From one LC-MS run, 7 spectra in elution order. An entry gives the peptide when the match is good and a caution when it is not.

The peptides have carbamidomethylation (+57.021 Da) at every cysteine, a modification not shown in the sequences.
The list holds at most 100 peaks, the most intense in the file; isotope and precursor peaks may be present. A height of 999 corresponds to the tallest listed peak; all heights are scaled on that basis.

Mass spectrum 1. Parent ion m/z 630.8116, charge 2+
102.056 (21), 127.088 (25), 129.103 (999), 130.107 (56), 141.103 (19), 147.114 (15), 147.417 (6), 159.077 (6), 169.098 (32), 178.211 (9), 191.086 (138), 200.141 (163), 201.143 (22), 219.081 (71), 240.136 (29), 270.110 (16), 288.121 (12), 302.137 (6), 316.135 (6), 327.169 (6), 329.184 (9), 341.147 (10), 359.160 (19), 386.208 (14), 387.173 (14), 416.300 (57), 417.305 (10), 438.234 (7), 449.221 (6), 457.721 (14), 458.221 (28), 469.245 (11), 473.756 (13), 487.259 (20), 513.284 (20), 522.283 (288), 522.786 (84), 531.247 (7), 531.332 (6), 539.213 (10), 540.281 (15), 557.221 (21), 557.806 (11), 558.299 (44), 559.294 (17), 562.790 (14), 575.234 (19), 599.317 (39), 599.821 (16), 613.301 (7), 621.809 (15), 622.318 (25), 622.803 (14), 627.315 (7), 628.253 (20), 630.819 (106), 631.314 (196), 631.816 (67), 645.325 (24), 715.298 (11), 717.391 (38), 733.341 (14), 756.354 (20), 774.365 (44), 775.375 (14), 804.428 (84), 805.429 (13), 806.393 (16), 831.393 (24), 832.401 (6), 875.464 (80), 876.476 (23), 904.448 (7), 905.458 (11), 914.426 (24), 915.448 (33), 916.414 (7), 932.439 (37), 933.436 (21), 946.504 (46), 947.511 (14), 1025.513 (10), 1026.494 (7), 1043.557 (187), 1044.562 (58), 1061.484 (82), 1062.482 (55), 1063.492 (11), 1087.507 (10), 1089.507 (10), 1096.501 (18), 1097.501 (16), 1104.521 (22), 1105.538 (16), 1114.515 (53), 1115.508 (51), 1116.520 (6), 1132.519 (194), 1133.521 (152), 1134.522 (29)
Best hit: AKGETASEGTE(-h2o)AK (prob. 0.35) or AKGETASEGT(-h2o)EAK (prob. 0.30) or AKGETASE(-h2o)GTEAK (prob. 0.20)
The fragments leave the site open.
Identified fragments for the first candidate:
mz,ion
102.056,imm E
129.103,y1-18
130.107,y1-18 isotope
147.114,y1
200.141,b2
201.143,b2 isotope
240.136,b3-17
270.110,int. GTE(-h2o)
288.121,int. GET
302.137,int. ETA
329.184,y3
341.147,int. GTE(-h2o)A
359.160,int. GETA
386.208,b4
457.721,b10-18^2+
469.245,b5-18
487.259,b5
531.247,y11^2+
540.281,b6-18
558.299,b6
559.294,b6 isotope
621.809,precursor-18^2+
627.315,b7-18
630.819,precursor^2+
645.325,b7
756.354,b8-18
774.365,b8
775.375,b8 isotope
831.393,b9
832.401,b9 isotope
904.448,a10
914.426,b10-18
932.439,b10
933.436,b10 isotope
1061.484,y11
1062.482,y11 isotope
1063.492,y11 2nd isotope
1096.501,b12-18
1097.501,b12-18 isotope
1114.515,b12
1115.508,b12 isotope
1116.520,b12 2nd isotope

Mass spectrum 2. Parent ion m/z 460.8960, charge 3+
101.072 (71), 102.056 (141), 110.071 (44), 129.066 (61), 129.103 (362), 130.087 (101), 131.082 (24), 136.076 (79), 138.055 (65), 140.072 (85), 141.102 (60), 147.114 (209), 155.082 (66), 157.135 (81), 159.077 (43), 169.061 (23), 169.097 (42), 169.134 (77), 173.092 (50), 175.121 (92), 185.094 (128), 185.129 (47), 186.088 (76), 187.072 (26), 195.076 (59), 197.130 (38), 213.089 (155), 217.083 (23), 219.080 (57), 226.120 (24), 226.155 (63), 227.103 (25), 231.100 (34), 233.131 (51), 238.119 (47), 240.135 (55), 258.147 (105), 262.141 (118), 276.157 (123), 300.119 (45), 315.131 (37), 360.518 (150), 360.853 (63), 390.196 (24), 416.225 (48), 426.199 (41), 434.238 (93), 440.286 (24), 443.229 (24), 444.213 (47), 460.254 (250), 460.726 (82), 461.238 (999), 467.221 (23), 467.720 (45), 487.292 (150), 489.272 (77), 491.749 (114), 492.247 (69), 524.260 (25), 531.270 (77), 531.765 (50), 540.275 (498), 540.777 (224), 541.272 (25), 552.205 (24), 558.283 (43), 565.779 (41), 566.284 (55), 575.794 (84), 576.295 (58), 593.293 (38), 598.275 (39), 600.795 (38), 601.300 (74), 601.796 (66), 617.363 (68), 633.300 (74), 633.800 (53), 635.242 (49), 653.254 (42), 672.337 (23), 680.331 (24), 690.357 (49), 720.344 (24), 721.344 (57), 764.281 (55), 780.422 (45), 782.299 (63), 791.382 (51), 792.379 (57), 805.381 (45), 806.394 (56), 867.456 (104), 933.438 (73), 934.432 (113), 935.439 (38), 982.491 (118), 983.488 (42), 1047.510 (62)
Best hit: ETAPDSYKVQDK (prob. 0.99)
Mods: none
Elemental formula: C59H93N15O23
Theoretical neutral mass: 1379.6569 Da
Bonds covered: 10 of 11
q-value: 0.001
Order not fixed by the main ion series: E1-T2
Identified fragments:
mz,ion
101.072,imm Q
102.056,a1
129.103,y1-18
130.087,y1-17
136.076,imm Y
147.114,y1
213.089,b2-18
231.100,b2
262.141,y2
300.119,int. PDS
360.518,y9^3+
360.853,y9^3+ isotope
390.196,y3
434.238,y7^2+
489.272,y4
491.749,y8^2+
492.247,y8^2+ isotope
531.270,y9-18^2+
531.765,y9-17^2+
540.275,y9^2+
540.777,y9^2+ isotope
541.272,y9^2+ 2nd isotope
575.794,y10^2+
576.295,y10^2+ isotope
617.363,y5
690.357,int. PDSYKV
780.422,y6
867.456,y7
982.491,y8
983.488,y8 isotope

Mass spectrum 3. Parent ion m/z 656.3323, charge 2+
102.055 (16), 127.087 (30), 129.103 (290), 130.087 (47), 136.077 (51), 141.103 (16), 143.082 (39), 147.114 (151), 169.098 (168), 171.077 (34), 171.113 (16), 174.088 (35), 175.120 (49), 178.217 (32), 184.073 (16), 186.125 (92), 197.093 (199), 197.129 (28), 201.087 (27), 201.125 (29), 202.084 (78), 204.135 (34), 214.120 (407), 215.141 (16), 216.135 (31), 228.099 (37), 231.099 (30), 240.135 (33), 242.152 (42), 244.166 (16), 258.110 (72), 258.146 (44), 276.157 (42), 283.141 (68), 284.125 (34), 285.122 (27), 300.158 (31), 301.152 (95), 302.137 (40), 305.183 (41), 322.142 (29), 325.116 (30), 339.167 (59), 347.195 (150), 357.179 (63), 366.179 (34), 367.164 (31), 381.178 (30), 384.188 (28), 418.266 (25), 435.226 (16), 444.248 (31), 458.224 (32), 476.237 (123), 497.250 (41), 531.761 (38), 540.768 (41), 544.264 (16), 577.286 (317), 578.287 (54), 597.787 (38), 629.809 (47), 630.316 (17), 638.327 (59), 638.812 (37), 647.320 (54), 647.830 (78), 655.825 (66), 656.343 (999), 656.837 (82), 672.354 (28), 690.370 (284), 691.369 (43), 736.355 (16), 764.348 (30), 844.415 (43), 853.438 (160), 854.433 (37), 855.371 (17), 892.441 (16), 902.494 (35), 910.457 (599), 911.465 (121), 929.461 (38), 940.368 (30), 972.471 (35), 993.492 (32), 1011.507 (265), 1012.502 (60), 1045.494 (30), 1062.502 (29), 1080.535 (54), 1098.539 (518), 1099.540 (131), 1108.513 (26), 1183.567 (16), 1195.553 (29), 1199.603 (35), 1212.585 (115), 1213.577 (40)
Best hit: VNSTGYLTEAEK (prob. 0.99)
Mods: none
Elemental formula: C56H90N14O22
Theoretical neutral mass: 1310.6354 Da
Bonds covered: 11 of 11
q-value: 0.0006
Order not fixed by the main ion series: none
Identified fragments:
mz,ion
102.055,imm E
129.103,y1-18
130.087,y1-17
136.077,imm Y
147.114,y1
174.088,int. NS-28
184.073,int. NS-18
186.125,a2
197.093,b2-17
197.129,int. LT-18
201.087,int. EA
202.084,int. NS
214.120,b2
215.141,int. LT
231.099,int. TE
258.146,y2-18
276.157,y2
283.141,b3-18
284.125,b3-17
301.152,b3
302.137,int. TEA
322.142,int. TGY
347.195,y3
384.188,b4-18
435.226,int. TGYL
458.224,y4-18
476.237,y4
497.250,y9-18^2+
540.768,y10-18^2+
577.286,y5
578.287,y5 isotope
597.787,y11-18^2+
647.320,precursor-18^2+
647.830,precursor-18^2+ isotope
672.354,y6-18
690.370,y6
691.369,y6 isotope
853.438,y7
854.433,y7 isotope
892.441,y8-18
910.457,y8
911.465,y8 isotope
993.492,y9-18
1011.507,y9
1012.502,y9 isotope
1080.535,y10-18
1098.539,y10
1099.540,y10 isotope
1195.553,y11-17
1212.585,y11
1213.577,y11 isotope

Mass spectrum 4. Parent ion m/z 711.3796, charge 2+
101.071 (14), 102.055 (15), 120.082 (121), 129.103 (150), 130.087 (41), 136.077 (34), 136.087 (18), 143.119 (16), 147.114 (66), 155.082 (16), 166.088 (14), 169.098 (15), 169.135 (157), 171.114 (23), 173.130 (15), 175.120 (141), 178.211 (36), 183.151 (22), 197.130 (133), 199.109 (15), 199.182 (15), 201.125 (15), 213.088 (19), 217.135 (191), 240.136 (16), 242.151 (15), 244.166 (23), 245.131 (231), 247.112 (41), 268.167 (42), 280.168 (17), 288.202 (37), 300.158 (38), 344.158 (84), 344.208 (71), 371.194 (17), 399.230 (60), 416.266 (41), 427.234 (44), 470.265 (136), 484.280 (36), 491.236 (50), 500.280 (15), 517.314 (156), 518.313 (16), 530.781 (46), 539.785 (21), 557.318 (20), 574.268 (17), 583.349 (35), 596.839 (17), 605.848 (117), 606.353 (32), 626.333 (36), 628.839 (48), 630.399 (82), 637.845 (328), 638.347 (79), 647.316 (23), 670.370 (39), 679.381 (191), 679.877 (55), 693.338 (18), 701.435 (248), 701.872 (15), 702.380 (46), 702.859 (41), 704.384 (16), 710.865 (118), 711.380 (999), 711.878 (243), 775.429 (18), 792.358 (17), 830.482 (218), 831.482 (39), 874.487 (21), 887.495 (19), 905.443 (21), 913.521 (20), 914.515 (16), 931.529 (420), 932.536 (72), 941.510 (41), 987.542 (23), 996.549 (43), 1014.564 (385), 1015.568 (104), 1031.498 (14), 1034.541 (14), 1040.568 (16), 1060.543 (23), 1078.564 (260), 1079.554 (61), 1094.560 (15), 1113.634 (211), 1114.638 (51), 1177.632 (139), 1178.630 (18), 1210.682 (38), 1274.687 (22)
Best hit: FPVM(ox)TEAITQIR (prob. 0.99)
Mods: oxidation on M4
Elemental formula: C63H104N16O19S
Theoretical neutral mass: 1420.7384 Da
Bonds covered: 11 of 11
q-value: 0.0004
Order not fixed by the main ion series: none
Identified fragments:
mz,ion
101.071,imm Q
102.055,imm E
120.082,imm F
169.135,int. PV-28
175.120,y1
197.130,int. PV
217.135,a2
242.151,int. QI
245.131,b2
247.112,int. VM(ox)
288.202,y2
416.266,y3
427.234,b4-64
491.236,b4
517.314,y4
518.313,y4 isotope
530.781,y9-18^2+
539.785,y9^2+
574.268,b5-18
605.848,y11-64^2+
606.353,y11-64^2+ isotope
628.839,y11-18^2+
630.399,y5
637.845,y11^2+
638.347,y11^2+ isotope
679.381,precursor-64^2+
679.877,precursor-64^2+ isotope
701.435,y6
702.380,precursor-18^2+
711.380,precursor^2+
711.878,precursor^2+ isotope
792.358,b7
830.482,y7
831.482,y7 isotope
905.443,b8
913.521,y8-18
914.515,y8-18 isotope
931.529,y8
932.536,y8 isotope
1014.564,y9-64
1015.568,y9-64 isotope
1060.543,y9-18
1078.564,y9
1079.554,y9 isotope
1113.634,y10-64
1114.638,y10-64 isotope
1177.632,y10
1178.630,y10 isotope
1210.682,y11-64
1274.687,y11

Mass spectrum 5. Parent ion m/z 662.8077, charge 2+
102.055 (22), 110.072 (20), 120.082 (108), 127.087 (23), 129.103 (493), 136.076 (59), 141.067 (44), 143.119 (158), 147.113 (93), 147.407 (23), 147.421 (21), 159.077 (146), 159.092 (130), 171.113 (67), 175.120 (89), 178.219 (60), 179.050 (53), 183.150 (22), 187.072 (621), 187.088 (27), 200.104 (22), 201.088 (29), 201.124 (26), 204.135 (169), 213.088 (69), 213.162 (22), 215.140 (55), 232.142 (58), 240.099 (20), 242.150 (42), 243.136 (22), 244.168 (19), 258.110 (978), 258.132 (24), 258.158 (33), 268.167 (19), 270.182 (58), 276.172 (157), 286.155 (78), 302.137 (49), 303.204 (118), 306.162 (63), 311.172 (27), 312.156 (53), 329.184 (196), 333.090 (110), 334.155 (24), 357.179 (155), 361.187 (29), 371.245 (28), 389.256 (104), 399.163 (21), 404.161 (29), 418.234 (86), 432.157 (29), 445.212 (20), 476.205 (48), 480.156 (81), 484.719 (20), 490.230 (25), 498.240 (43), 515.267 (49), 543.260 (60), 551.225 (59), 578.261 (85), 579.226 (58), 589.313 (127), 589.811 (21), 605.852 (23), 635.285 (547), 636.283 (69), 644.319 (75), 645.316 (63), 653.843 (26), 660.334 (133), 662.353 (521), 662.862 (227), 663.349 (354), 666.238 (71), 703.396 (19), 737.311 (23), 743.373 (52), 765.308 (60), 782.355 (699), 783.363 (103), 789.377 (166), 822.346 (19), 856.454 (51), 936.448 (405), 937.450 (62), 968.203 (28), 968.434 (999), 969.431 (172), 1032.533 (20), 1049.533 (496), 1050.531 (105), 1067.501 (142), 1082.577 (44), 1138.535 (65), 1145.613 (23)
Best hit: GEAVWFGCDVGK (prob. 0.99)
Mods: only the fixed ones
Elemental formula: C59H85N15O18S
Theoretical neutral mass: 1323.5918 Da
Bonds covered: 10 of 11
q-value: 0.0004
Order not fixed by the main ion series: G1-E2
Identified fragments:
mz,ion
102.055,imm E
120.082,imm F
129.103,y1-18
143.119,int. AV-28
147.113,y1
159.077,a2
159.092,imm W
171.113,int. AV
187.072,b2
201.088,int. EA
204.135,y2
240.099,b3-18
258.110,b3
258.158,int. VW-28
286.155,int. VW
303.204,y3
306.162,int. WF-28
329.184,a4
333.090,int. GCD
334.155,int. WF
357.179,b4
418.234,y4
432.157,int. GCDV
476.205,y8-17^2+
480.156,int. FGCD
484.719,y8^2+
515.267,a5
543.260,b5
578.261,y5
635.285,y6
636.283,y6 isotope
782.355,y7
783.363,y7 isotope
968.434,y8
969.431,y8 isotope
1067.501,y9
1138.535,y10

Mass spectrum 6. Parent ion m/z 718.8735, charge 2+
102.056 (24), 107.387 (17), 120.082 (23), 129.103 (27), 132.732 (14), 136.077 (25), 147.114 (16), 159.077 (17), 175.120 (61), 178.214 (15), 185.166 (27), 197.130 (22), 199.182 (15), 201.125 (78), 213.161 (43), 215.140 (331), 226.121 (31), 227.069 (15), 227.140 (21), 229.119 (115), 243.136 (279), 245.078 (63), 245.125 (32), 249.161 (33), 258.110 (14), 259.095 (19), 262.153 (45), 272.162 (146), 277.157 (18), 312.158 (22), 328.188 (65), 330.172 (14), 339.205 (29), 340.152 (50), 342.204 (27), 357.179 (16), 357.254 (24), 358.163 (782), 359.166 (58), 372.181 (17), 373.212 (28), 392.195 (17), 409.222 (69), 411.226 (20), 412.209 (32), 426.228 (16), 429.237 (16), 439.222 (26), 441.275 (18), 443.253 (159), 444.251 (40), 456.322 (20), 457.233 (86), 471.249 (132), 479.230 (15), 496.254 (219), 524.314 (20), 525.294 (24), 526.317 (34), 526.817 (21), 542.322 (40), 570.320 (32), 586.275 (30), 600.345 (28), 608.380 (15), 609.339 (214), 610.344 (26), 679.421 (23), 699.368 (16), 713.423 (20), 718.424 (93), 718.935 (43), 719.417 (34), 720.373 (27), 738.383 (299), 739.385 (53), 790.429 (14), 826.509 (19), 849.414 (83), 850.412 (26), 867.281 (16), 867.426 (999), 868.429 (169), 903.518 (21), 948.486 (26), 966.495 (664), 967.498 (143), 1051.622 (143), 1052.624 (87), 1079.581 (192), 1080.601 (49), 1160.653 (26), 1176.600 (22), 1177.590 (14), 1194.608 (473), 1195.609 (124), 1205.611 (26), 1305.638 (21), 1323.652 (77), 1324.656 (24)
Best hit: LEDLVEELSFSR (prob. 0.99)
Mods: none
Elemental formula: C63H101N15O23
Theoretical neutral mass: 1435.7195 Da
Bonds covered: 11 of 11
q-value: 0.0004
Order not fixed by the main ion series: none
Identified fragments:
mz,ion
102.056,imm E
120.082,imm F
175.120,y1
185.166,int. LV-28
201.125,int. LS
213.161,int. LV
215.140,a2
227.069,int. ED-18
229.119,int. DL
243.136,b2
245.078,int. ED
245.125,y2-17
259.095,int. EE
262.153,y2
328.188,int. DLV
330.172,a3
340.152,b3-18
342.204,int. LVE
358.163,b3
359.166,b3 isotope
372.181,int. EEL
392.195,y3-17
409.222,y3
443.253,a4
444.251,a4 isotope
457.233,int. EDLV
471.249,b4
479.230,y4-17
496.254,y4
542.322,a5
570.320,b5
609.339,y5
610.344,y5 isotope
699.368,b6
738.383,y6
739.385,y6 isotope
849.414,y7-18
850.412,y7-18 isotope
867.426,y7
868.429,y7 isotope
948.486,y8-18
966.495,y8
967.498,y8 isotope
1079.581,y9
1080.601,y9 isotope
1176.600,y10-18
1177.590,y10-18 isotope
1194.608,y10
1195.609,y10 isotope
1305.638,y11-18
1323.652,y11
1324.656,y11 isotope

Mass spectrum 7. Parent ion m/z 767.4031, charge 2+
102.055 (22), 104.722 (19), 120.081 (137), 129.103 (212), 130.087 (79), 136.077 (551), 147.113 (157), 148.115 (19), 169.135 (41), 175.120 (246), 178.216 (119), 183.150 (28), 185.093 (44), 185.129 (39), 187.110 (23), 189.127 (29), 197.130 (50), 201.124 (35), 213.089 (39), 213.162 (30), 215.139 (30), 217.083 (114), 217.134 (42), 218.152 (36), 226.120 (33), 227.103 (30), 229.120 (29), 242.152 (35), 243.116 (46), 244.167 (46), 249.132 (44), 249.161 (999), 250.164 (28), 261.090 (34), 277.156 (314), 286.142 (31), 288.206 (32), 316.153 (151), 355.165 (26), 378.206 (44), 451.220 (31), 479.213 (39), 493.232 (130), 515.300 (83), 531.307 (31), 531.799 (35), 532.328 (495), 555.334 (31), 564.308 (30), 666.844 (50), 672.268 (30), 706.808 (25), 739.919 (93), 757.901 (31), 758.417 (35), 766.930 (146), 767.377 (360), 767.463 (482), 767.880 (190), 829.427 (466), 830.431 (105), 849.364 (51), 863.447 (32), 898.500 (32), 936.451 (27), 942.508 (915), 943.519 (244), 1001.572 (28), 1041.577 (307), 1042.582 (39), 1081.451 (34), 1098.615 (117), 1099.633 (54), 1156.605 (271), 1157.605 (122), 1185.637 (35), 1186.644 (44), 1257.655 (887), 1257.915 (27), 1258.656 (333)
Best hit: YITDVID(-h2o)AEPFIR (prob. 0.60) or YITDVIDAE(-h2o)PFIR (prob. 0.30)
The fragments leave the site open.
Identified fragments for the first candidate:
mz,ion
102.055,imm E
120.081,imm F
136.077,imm Y
175.120,y1
197.130,int. IT-18
213.162,int. VI
215.139,int. IT
217.083,int. TD
227.103,int. EP
249.161,a2
250.164,a2 isotope
277.156,b2
288.206,y2
316.153,int. TDV
378.206,b3
493.232,b4
515.300,y4-17
532.328,y4
829.427,y7
830.431,y7 isotope
942.508,y8
943.519,y8 isotope
1041.577,y9
1042.582,y9 isotope
1156.605,y10
1157.605,y10 isotope
1257.655,y11
1258.656,y11 isotope

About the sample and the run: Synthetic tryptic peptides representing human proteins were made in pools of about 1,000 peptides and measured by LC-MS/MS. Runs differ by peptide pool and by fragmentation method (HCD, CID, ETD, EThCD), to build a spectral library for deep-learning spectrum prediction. Sample conditions: run type: standard; material: synthetic tryptic peptide pool. For these measurements the instrument was Orbitrap Fusion ETD and fragmentation was done by HCD. No biological sample was used; the peptides were synthesised.